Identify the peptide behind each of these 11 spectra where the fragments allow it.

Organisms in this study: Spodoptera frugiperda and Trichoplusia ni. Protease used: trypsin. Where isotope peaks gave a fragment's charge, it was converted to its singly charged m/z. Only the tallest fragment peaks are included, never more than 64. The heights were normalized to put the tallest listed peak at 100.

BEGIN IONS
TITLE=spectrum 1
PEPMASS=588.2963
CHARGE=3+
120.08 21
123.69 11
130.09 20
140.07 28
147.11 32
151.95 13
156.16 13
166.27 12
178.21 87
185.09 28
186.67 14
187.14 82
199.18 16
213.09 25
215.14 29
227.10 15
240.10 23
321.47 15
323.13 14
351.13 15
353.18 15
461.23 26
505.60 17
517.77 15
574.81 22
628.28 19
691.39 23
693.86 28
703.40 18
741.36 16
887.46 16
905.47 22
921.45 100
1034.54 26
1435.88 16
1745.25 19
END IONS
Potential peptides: unidentified

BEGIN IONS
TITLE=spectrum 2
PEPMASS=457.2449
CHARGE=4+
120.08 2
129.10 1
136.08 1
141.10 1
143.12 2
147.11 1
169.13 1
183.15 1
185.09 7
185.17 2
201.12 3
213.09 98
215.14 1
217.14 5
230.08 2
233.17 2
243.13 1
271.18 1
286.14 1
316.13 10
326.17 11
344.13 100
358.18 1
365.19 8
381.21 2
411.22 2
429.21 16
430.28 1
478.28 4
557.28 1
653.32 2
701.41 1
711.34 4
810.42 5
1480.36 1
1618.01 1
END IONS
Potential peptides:
  INHIPVNDIVYHTYK (90%)
Assigned peaks: y1-18 129.10, imm. Y 136.08, y1 147.11, b3 365.19, y3 411.22, b4 478.28, y5 711.34, y6 810.42

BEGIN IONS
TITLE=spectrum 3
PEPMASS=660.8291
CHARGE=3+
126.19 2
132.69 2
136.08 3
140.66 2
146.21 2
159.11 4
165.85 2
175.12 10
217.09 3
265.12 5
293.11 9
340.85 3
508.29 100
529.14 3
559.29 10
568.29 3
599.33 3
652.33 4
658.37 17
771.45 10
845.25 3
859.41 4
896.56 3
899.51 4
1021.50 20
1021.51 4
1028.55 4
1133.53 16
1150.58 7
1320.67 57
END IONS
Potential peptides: no reliable match

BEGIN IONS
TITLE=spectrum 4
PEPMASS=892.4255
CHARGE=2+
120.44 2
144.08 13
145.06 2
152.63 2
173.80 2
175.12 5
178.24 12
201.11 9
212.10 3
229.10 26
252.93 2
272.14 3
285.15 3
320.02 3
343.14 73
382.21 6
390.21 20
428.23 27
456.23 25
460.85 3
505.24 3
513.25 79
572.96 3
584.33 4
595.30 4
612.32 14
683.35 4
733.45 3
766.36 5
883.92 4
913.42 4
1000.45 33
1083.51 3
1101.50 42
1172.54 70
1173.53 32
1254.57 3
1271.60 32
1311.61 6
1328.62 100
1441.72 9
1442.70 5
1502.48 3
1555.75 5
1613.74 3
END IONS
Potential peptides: none found

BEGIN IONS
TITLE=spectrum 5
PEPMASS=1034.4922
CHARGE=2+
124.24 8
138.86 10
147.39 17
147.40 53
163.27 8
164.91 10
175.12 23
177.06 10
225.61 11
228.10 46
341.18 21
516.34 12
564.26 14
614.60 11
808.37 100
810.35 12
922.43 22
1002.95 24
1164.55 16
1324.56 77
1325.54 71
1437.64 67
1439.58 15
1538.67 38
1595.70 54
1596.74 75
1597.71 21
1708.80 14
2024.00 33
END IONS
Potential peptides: unassigned

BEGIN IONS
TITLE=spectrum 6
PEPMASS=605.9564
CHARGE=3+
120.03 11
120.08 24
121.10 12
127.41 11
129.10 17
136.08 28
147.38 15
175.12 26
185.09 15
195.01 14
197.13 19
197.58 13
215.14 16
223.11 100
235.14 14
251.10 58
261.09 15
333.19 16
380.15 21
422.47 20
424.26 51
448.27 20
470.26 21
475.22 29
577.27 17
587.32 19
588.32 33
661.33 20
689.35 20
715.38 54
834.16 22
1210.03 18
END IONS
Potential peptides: unidentified

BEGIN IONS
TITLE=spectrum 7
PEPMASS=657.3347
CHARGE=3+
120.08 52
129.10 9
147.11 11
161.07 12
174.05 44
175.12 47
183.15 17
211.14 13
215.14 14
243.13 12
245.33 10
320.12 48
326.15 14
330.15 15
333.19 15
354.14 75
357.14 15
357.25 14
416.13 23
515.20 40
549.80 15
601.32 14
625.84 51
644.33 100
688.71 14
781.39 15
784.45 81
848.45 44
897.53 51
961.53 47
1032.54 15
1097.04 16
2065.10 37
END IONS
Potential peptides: unassigned

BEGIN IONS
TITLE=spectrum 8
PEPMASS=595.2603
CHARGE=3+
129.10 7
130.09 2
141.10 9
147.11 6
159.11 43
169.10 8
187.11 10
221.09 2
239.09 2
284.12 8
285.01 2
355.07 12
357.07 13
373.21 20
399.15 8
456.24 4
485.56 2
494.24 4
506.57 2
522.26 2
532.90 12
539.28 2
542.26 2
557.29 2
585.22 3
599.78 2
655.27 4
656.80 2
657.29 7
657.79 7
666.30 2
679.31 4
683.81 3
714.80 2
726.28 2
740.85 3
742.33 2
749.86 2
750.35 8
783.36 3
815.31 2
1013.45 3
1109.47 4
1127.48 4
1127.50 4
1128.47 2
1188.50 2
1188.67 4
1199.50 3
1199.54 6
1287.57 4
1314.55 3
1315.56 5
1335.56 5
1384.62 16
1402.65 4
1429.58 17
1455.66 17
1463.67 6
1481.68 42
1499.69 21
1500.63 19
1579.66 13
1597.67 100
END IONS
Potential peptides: no confident match

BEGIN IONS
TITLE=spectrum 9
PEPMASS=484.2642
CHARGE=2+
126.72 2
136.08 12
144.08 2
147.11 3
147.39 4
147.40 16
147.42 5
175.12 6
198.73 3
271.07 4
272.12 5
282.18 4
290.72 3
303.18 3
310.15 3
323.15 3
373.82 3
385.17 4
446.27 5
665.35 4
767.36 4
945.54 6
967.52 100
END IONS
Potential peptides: no confident match

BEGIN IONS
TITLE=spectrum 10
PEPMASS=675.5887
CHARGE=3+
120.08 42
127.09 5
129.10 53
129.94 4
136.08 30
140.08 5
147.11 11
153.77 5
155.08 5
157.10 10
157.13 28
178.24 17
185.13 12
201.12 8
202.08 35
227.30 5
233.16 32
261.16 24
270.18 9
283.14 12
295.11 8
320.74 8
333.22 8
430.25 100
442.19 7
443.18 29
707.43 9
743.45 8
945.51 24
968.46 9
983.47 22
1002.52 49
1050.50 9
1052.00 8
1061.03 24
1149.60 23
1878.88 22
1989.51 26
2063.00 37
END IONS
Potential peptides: not identified

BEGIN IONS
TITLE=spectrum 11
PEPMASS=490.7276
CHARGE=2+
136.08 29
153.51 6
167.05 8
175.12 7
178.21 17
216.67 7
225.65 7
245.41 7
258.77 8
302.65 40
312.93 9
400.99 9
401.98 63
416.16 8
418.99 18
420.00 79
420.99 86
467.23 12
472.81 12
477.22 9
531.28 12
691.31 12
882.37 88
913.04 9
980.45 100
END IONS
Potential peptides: no reliable match